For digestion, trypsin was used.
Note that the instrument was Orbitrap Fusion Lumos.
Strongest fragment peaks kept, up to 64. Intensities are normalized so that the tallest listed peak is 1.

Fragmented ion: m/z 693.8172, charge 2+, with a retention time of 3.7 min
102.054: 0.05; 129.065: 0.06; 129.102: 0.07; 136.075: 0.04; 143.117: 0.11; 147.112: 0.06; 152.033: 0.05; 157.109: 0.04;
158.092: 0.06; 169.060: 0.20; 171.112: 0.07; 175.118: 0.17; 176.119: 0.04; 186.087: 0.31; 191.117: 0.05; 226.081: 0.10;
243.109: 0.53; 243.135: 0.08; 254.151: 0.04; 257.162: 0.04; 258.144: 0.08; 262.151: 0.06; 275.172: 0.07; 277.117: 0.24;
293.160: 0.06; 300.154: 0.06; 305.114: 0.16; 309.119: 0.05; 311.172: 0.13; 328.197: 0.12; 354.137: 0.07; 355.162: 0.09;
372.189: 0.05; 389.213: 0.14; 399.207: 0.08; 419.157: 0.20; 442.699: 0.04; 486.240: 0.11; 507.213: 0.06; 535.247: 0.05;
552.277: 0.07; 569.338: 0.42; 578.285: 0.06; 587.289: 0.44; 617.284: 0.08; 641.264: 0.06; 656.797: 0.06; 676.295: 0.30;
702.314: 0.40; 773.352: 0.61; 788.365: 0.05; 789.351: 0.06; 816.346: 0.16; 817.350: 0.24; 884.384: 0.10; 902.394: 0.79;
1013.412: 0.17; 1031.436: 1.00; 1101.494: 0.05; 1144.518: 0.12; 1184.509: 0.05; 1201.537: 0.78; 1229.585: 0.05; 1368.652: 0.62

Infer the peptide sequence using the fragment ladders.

The precursor sits at m/z 693.8172 with charge 2+, so the neutral mass is 1385.620 Da.

Here is the y series, read from the C-terminus and starting from water plus a proton (19.018):
y1 175.118: +156.100 = R
y2 262.151: +87.033 = S
y3 399.207: +137.056 = H
y4 486.240: +87.033 = S
y5 587.289: +101.049 = T
y6 702.314: +115.025 = D
y7 773.352: +71.038 = A
y8 902.394: +129.042 = E
y9 1031.436: +129.042 = E
y10 1144.518: +113.082 = L/I
y11 1201.537: +57.019 = G
From the last y ion up to MH+: 185.09 = possibly A + N, or G + Q

b series read N-terminus first; origin at a proton (1.007):
b2 186.087: +185.080 = possibly A + N, or G + Q
b3 243.109: +57.022 = G

These singly charged ions give only part of the sequence: [185.080]GLEEADTSHSR. Leu and Ile weigh the same, so both are written L.

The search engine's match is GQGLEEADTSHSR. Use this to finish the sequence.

GQ accounts for the 185.080 gap (calc. 185.080).
The whole peptide comes to 1385.617 Da, against 1385.620 measured.

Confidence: confident, 99%
Peak annotations: imm. E = 102.05, internal-GL-CO = 143.12, y1-H2O = 157.11, a2 = 158.09, b2-NH3 = 169.06, internal-GL = 171.11, y1 = 175.12, y1 isotope = 176.12, b2 = 186.09, b3-NH3 = 226.08, b3 = 243.11, internal-LE = 243.14, y2 = 262.15, internal-GLE = 300.15, y3 = 399.21, y8-H2O++ = 442.70, y4 = 486.24, y9-H2O++ = 507.21, y5 = 587.29, y6 = 702.31, y7 = 773.35, y8-H2O = 884.38, y8 = 902.39, y9 = 1031.44, y10 = 1144.52, y11-NH3 = 1184.51, y11 = 1201.54